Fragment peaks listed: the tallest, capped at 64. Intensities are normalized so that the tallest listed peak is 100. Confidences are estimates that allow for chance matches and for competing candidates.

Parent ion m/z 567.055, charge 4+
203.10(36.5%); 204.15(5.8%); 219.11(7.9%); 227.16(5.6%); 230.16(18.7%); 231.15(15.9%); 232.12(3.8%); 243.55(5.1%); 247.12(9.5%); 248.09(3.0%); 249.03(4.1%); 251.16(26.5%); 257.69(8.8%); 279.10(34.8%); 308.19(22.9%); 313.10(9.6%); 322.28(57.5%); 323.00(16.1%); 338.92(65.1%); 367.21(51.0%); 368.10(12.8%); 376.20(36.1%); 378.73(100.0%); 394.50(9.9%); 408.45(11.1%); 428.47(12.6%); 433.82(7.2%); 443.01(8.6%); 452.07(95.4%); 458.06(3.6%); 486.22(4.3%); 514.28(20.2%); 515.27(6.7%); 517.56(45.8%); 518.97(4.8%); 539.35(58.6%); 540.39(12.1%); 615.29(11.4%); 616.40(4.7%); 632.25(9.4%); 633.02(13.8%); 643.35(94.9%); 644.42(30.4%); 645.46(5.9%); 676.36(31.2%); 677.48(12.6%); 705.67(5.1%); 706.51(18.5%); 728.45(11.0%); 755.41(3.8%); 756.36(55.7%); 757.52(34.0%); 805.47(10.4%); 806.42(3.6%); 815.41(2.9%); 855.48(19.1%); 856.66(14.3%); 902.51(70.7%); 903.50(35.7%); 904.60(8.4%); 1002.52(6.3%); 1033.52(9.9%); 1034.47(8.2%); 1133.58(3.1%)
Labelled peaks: b2(2+) (257.69); b3(2+) (322.28); y3(2+) (338.92); b1 (367.21); b1 M+1 (368.10); y1 (376.20); b4(2+) (378.73); b5(2+) (428.47); a2 (486.22); b2 (514.28); b2 M+1 (515.27); y2 (539.35); y2 M+1 (540.39); a3 (615.29); y8(2+) (632.25); b3 (643.35); b3 M+1 (644.42); y3 (676.36); y3 M+1 (677.48); a4 (728.45); y10(2+) (755.41); b4 (756.36); b4 M+1 (757.52); y4 (805.47); y4 M+1 (806.42); b5 (855.48); y5 (902.51); y5 M+1 (903.50); b6 (1002.52); y6 (1033.52); y6 M+1 (1034.47); b7 (1133.58)
Ranked matches:
1. (+229.16)-HFELVFMVMPEHYK(+229.16)	99%
Modifications: a TMT 6/10/11-plex tag on the N-terminus and a TMT 6/10/11-plex tag on K14
Chemical formula: C102[13C]8H163N21[15N]2O24S2
Monoisotopic mass: 2264.1892 Da
Intensity explained: 65%
Bond coverage: 13 of 13
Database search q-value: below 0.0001
Residues the ladder does not order: none

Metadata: Sample: Mus musculus. The digest was prepared with trypsin. Analysis was carried out on Orbitrap Eclipse. Expect fragment mass errors of up to 0.5 m/z.